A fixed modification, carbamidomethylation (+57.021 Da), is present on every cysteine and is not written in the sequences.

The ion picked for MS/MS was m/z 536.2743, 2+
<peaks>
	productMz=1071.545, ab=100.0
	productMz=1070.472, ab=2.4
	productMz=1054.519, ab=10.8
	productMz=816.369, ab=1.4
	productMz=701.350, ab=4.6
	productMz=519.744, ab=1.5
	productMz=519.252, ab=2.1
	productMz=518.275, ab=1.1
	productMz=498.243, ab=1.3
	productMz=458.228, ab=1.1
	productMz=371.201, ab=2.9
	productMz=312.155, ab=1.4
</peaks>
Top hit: RVDFHNQR
Match confidence: 90%
Other candidates: n/a
Mods: none
Calculated monoisotopic mass: 1070.5370 Da
Share of listed intensity explained: 85%
Cleavages seen: 4 of 7
Taxon: Caulobacter vibrioides
Order not shown by the fragments: H5-R8
Peak assignments: 701.35 is y5 | 816.37 is y6 | 458.23 is y7^2 | 371.20 is b3 | 518.28 is b4 | 1071.55 is precursor

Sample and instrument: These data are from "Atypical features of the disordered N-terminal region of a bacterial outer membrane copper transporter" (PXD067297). The sample was taken from Caulobacter vibrioides NA1000. Sample details: strain: NA1000; medium: PYE. Digestion of the proteins employed trypsin. Instrument = timsTOF Pro.